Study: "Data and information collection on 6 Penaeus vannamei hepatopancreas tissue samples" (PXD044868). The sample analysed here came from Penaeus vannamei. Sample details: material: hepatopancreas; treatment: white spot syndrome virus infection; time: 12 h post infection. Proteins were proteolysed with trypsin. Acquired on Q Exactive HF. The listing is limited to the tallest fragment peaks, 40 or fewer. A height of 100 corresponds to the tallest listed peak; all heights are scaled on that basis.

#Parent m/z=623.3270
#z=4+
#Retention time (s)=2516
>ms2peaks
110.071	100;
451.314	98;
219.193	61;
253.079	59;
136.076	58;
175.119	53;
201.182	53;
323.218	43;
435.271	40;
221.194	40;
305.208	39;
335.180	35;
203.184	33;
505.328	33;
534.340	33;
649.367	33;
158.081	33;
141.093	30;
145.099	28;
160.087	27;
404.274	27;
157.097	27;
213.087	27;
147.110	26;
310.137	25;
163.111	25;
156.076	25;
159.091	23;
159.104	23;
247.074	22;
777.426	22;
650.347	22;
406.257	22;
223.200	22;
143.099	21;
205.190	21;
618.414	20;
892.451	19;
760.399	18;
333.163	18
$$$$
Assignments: 175.119 (y1 +R); 435.271 (y3 +FI); 534.340 (y4 +V); 649.367 (y5 +D); 777.426 (y6 +Q); 892.451 (y7 +D); 406.257 (b1 +[+304.2054]-T); 505.328 (b2 +V); 618.414 (b3 +I); 650.347 (b8^2); 760.399 (y6-NH3); 110.071 (imm(H))
Match: [+304.2054]-TVIFMHHETTPDQDVFIR (prob. 0.99)
Modifications: an iTRAQ 8-plex tag on the N-terminus
Chemical formula: C105[13C]7H172N29[15N]O32S
Calculated mass: 2489.2680 Da
Precursor mass error: +4.4 ppm
Bonds covered: 10 of 17
Protein's organism: Penaeus vannamei
Precursor neutral mass: 2489.279 Da
Residues whose order the peaks leave open: F4-E8, T9-P11, F16-I17